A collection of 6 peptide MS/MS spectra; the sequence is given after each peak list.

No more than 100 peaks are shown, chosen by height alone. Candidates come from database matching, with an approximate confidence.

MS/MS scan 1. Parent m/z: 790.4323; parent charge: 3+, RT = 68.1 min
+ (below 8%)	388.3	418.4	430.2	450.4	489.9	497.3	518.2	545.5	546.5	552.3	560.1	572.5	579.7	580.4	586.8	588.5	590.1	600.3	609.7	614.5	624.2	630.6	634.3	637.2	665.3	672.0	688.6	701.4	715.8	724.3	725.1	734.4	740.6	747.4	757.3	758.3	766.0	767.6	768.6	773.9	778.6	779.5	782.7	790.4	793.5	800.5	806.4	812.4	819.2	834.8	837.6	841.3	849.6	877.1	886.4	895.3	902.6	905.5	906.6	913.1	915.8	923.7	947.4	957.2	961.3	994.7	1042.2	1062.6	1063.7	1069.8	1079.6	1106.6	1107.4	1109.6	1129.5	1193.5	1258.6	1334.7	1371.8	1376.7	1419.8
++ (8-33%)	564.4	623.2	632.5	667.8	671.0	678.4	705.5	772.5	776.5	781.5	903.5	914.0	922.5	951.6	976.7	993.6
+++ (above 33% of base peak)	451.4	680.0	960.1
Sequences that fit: {"(tmtpro)-LSSLNQDNSLAEDNLK(tmtpro)": 0.99}
Molecular formula: C88[13C]14H171N23[15N]4O36
Theoretical neutral mass: 2368.2731 Da
Explained intensity: 49%
Cleavages seen: 10 of 15
Organism: Homo sapiens
Matched peaks:
  960.1 b15^2+
  451.4 y1
  680.0 b10-H2O^2+
  564.4 y2
  993.6 y6
  922.5 y5
  678.4 y3
  632.5 b9^2+
  623.2 b9-H2O^2+
  705.5 b4
  976.7 y15^2+
  903.5 b14^2+
  905.5 y5-NH3
  793.5 y4
  1376.7 b10
  994.7 y6 isotope
  1062.6 b7
  1106.6 y7
  906.6 y5-NH3 isotope
  1063.7 b7 isotope

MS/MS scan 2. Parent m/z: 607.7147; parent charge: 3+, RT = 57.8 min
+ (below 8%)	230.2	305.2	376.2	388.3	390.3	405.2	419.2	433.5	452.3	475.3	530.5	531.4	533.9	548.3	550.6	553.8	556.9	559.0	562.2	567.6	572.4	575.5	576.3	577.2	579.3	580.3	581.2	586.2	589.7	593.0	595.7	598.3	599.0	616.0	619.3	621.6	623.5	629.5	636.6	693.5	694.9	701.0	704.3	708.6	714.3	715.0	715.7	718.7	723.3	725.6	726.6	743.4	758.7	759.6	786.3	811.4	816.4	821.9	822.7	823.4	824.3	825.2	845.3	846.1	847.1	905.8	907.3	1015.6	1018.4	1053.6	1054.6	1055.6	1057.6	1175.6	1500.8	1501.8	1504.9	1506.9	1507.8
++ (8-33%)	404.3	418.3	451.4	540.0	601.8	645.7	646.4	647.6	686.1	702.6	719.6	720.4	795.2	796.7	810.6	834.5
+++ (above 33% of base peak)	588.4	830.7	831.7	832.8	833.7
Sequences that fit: {"(tmtpro)-IIDK(tmtpro)YEK(tmtpro)": 0.99}
Molecular formula: C66[13C]21H144N12[15N]6O22
Theoretical neutral mass: 1820.1229 Da
Explained intensity: 26%
Cleavages seen: 6 of 6
Organism: Homo sapiens
Matched peaks:
  588.4 y4^2+
  646.4 b3
  702.6 y6^2+
  686.1 b6^2+
  418.3 b1
  647.6 b3 isotope
  451.4 y1
  601.8 parent-H2O^3+
  645.7 y5^2+
  540.0 b4^2+
  621.6 b5^2+
  743.4 y3
  580.3 y2
  531.4 b2
  390.3 a1
  419.2 b1 isotope
  452.3 y1 isotope
  581.2 y2 isotope

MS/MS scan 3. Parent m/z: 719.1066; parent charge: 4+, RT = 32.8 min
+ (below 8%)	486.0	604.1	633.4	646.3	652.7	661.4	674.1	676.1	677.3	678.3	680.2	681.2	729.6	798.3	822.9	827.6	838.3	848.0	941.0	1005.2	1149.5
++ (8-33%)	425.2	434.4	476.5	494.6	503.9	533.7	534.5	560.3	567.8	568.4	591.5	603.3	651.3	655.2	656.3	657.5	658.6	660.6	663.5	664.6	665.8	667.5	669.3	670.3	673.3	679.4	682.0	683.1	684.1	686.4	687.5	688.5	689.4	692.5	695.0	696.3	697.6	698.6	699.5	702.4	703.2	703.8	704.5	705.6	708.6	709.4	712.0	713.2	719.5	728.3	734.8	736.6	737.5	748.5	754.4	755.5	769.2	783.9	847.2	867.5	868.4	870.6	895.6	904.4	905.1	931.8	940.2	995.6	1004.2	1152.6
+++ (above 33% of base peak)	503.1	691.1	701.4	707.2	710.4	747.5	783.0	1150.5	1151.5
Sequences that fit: {"(tmtpro)-TSSSSLQADQASSNAPGPRPSSGSHR": 0.99}
Molecular formula: C109[13C]7H190N38[15N]2O45
Theoretical neutral mass: 2872.3984 Da
Explained intensity: 25%
Cleavages seen: 11 of 25
Organism: Homo sapiens
Matched peaks:
  691.1 b11^2+
  747.5 y15^2+
  783.0 y16^2+
  940.2 y19^2+
  703.8 y14^2+
  847.2 y17^2+
  870.6 b15^2+
  904.4 y18^2+
  660.6 y13^2+
  667.5 b4
  867.5 b6
  754.4 b5
  1004.2 y20^2+
  995.6 b7
  868.4 b6 isotope
  755.5 b5 isotope

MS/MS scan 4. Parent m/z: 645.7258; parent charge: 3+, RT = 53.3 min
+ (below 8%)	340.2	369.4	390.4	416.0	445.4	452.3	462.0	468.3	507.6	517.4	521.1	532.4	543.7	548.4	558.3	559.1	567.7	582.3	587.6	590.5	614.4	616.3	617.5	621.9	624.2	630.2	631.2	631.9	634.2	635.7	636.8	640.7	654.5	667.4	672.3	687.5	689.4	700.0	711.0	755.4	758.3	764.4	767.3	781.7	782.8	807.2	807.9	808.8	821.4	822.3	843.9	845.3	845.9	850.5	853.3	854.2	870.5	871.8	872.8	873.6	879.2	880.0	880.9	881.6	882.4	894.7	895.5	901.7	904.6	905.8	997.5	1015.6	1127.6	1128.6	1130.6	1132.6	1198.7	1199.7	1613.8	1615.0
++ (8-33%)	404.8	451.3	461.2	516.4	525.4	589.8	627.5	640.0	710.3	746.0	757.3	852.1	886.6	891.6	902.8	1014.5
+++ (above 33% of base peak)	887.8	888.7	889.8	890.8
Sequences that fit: {"(tmtpro)-K(tmtpro)ALQELQAAQAR": 0.99}
Molecular formula: C72[13C]14H149N21[15N]4O24
Theoretical neutral mass: 1934.1558 Da
Explained intensity: 24%
Cleavages seen: 8 of 11
Organism: Homo sapiens
Matched peaks:
  589.8 b5^2+
  640.0 parent-H2O^3+
  525.4 b4^2+
  710.3 b7^2+
  461.2 b3^2+
  746.0 b8^2+
  404.8 b2^2+
  627.5 y6-NH3
  886.6 y8
  516.4 y5
  1014.5 y9
  445.4 y4
  1198.7 y11
  781.7 b9^2+
  1127.6 y10
  1199.7 y11 isotope
  1015.6 y9 isotope
  517.4 y5 isotope
  1128.6 y10 isotope

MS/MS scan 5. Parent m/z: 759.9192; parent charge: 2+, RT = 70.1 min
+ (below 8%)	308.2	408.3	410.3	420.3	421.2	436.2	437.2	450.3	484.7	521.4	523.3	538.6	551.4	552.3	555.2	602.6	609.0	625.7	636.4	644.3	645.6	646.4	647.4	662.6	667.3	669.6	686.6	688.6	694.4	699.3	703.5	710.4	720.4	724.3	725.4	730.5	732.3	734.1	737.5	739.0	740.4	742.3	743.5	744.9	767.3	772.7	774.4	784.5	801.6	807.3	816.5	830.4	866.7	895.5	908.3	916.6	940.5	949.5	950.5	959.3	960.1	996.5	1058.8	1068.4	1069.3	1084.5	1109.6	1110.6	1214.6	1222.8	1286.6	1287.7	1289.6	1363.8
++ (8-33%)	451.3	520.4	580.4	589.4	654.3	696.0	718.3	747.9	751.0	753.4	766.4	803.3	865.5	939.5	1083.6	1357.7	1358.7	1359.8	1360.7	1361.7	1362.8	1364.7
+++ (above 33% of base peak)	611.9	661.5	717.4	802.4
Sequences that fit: {"(tmtpro)-MSMVWEK(tmtpro)": 0.99}
Molecular formula: C56[13C]14H113N11[15N]4O17S2
Theoretical neutral mass: 1517.8231 Da
Explained intensity: 22%
Cleavages seen: 6 of 6
Organism: Homo sapiens
Matched peaks:
  751.0 parent-H2O^2+
  753.4 b4
  451.3 y1
  766.4 y3
  1083.6 y6
  654.3 b3
  580.4 y2
  939.5 b5
  865.5 y4
  1068.4 b6
  436.2 b1
  767.3 y3 isotope
  996.5 y5
  523.3 b2
  725.4 a4
  408.3 a1
  636.4 b3-H2O
  866.7 y4 isotope
  1084.5 y6 isotope
  940.5 b5 isotope
  437.2 b1 isotope
  1069.3 b6 isotope

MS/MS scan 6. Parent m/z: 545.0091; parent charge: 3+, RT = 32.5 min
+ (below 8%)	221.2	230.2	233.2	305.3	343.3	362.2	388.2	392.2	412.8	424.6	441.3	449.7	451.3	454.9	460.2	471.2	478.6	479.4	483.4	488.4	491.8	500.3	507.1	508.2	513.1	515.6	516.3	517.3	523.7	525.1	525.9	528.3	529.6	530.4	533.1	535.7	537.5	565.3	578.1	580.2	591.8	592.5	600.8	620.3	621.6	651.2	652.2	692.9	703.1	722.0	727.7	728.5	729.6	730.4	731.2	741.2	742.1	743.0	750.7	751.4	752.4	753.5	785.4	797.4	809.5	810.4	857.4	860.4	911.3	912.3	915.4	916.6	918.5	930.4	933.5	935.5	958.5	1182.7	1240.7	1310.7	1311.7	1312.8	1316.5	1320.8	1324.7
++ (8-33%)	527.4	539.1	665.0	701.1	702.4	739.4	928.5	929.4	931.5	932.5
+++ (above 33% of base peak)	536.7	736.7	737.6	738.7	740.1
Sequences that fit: {"(tmtpro)-SK(tmtpro)GTAEK(tmtpro)": 0.90}
Molecular formula: C53[13C]21H128N12[15N]6O21
Theoretical neutral mass: 1632.0028 Da
Explained intensity: 11%
Cleavages seen: 6 of 6
Organism: Homo sapiens
Matched peaks:
  539.1 parent-H2O^3+
  527.4 b5^2+
  752.4 y4
  491.8 b4^2+
  451.3 y1
  621.6 y6^2+
  412.8 b2^2+
  591.8 b6^2+
  580.2 y2
  809.5 y5
  441.3 b3^2+
  753.5 y4 isotope
  810.4 y5 isotope

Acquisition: Sample from Homo sapiens. The study used BioID proximity labelling to identify proteins near the receptor tyrosine kinase ALK in neuroblastoma cells. Cells expressing inducible ALK-BirA* fusions were stimulated with ALKAL ligands with or without the ALK inhibitor lorlatinib. Biotinylated proteins were pulled down and quantified by TMT multiplexing. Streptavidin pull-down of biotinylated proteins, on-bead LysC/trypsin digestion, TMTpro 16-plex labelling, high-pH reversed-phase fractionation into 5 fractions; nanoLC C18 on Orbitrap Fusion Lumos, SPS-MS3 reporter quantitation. The sample: strain: neuroblastoma cell line expressing inducible ALK-BirA*; material: cells; extract: streptavidin pull-down of biotinylated proteins. The protein sample was treated with trypsin for digestion. Spectra were acquired by CID fragmentation; the instrument was Orbitrap Fusion Lumos. Fragments were measured at unit resolution, so match them within 0.5 m/z.